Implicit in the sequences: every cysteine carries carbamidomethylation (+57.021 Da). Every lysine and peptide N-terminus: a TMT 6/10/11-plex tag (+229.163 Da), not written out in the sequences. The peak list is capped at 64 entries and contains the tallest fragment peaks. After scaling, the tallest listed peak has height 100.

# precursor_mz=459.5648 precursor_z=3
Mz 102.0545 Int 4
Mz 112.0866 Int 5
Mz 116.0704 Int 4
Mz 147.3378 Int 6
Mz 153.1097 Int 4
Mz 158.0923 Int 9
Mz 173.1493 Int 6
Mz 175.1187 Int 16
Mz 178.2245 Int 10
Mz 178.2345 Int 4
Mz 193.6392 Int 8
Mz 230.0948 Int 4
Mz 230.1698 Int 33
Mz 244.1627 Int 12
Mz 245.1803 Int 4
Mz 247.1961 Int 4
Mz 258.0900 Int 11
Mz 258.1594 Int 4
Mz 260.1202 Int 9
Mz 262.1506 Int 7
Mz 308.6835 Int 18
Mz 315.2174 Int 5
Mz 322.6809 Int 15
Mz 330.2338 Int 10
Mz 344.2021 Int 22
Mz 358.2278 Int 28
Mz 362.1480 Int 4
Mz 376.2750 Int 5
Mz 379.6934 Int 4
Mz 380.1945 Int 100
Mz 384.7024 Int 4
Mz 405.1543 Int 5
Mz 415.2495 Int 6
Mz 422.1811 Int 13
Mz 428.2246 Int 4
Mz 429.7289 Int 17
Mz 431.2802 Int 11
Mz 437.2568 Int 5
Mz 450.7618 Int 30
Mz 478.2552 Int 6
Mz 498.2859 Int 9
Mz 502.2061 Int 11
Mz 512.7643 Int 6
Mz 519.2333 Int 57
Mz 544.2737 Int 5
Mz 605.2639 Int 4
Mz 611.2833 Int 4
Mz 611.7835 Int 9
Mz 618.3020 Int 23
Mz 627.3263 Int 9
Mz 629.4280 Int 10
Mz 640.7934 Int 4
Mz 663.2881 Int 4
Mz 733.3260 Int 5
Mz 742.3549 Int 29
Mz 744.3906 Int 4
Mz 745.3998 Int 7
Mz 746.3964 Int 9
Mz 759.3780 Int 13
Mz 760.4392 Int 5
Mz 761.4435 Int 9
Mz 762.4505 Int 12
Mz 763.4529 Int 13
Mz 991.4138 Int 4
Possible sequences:
  REEDVPCSR, very strong, 99%
PTMs: only the fixed ones
Calculated monoisotopic mass: 1375.6717 Da
Intensity explained: 58%
Neutral mass: 1375.673 Da
Residues the ladder does not order: none
Annotated peaks:
mz,ion
102.0545,imm(E)
112.0866,imm(R-17)
158.0923,y1-17
175.1187,y1
193.6392,b1^2
230.0948,PC-28 internal
230.1698,whole tag
258.0900,PC internal
258.1594,b2^2
260.1202,y4^2
262.1506,y2
322.6809,b3^2
380.1945,b4^2
405.1543,y3-17
422.1811,y3
429.7289,b5^2
478.2552,b6^2
498.2859,b2-17
502.2061,y4-17
519.2333,y4
618.3020,y5
627.3263,b3-17
733.3260,y6
742.3549,b4-17
759.3780,b4
991.4138,y8

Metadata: Organism(s): Rattus norvegicus. The sample was digested using trypsin. These are HCD spectra acquired on Q Exactive.